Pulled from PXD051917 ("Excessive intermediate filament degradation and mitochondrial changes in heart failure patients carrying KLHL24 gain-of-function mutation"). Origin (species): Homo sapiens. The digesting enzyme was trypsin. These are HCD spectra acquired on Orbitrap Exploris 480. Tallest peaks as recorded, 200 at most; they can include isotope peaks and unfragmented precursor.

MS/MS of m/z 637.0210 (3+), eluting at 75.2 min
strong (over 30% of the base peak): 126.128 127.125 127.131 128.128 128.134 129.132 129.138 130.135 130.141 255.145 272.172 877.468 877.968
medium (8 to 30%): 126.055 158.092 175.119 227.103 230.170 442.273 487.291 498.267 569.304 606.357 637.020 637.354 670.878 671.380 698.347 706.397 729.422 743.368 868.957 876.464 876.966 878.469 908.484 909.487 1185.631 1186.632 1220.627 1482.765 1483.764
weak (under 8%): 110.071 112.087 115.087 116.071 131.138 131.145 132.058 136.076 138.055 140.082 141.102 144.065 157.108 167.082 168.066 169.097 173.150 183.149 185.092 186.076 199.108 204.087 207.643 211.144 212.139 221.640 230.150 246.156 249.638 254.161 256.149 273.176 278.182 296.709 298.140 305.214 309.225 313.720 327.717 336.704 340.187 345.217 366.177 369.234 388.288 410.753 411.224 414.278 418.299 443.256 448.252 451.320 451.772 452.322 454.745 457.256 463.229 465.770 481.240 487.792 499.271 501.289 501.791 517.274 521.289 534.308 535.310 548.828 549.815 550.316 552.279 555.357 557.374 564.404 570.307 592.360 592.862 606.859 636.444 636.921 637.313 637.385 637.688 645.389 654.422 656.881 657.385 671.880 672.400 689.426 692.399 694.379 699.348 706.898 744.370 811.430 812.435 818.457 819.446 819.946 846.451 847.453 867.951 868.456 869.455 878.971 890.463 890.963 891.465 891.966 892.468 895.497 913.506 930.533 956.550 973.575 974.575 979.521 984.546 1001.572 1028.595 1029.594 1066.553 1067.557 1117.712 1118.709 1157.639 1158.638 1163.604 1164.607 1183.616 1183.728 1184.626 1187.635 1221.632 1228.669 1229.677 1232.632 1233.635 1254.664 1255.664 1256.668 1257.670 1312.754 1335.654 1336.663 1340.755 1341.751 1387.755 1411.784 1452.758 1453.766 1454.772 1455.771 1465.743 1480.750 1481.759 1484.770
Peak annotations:
y1: 175.119
y2: 272.172
y4: 498.267
y4^2: 249.638
y5: 569.304
y6: 698.347
y7: 811.430
y8: 908.484
y8^2: 454.745
y9: 979.521
y10: 1066.553
y11: 1163.604
y12: 1220.627
y13: 1335.654
b1: 418.299
b3: 689.426
b3^2: 345.217
b6: 930.533
b6^2: 465.770
b7: 1001.572
b7^2: 501.289
b8^2: 549.815
b9^2: 606.357
b10: 1340.755
b10^2: 670.878
b11: 1411.784
b11^2: 706.397
b13^2: 819.446
y1-H2O: 157.108
y1-NH3: 158.092
y2-H2O: 254.161
y2-NH3: 255.145
y4-NH3: 481.240
y5-NH3: 552.279
y8-NH3: 891.465
b2-NH3: 557.374
b3-NH3: 672.400
b3-NH3^2: 336.704
b4-NH3: 729.422
b6-NH3: 913.506
b6-NH3^2: 457.256
b7-NH3: 984.546
a7: 973.575
a10: 1312.754
parent^3: 637.020
internal AP-CO: 141.102
internal PS-H2O: 167.082
internal AP: 169.097
internal PL-CO: 183.149
internal PS: 185.092
internal PE-CO: 199.108
internal PL: 211.144
internal PE: 227.103
internal EAP: 298.140
internal PLE: 340.187
internal APLE: 411.224
imm R-NH3: 112.087
cleaved tag: 305.214
reporter: 126.128
reporter: 127.125
reporter: 127.131
reporter: 128.128
reporter: 128.134
reporter: 129.132
reporter: 129.138
reporter: 130.135
reporter: 130.141
reporter: 131.138
reporter: 131.145
y2-NH3 M+1: 256.149
y2 M+1: 273.176
y4 M+1: 499.271
b7^2 M+1: 501.791
b8^2 M+1: 550.316
y5 M+1: 570.307
b9^2 M+1: 606.859
parent^3 M+1: 637.354
parent^3 M+2: 637.688
b10^2 M+1: 671.380
b10^2 M+2: 671.880
y6 M+1: 699.348
b11^2 M+1: 706.898
y7 M+1: 812.435
b13^2 M+1: 819.946
y8-NH3 M+1: 892.468
y8 M+1: 909.487
a7 M+1: 974.575
y10 M+1: 1067.557
y11 M+1: 1164.607
y12 M+1: 1221.632
y13 M+1: 1336.663
b10 M+1: 1341.751
Proposed sequence: [TMTpro]-LRDGPSAPLEAPEPR
Match confidence: almost certain, 99%
Other contenders: n/a
Modifications: a TMTpro tag on the N-terminus
Formula: C77[13C]7H138N22[15N]2O26
Precursor mass error: +1.2 ppm
Explained intensity: 70%
Bond coverage: 13 of 14
From protein: Mitogen-activated protein kinase 7 (MAPK7, Q13164)
Stretches of unproven order: P12-E13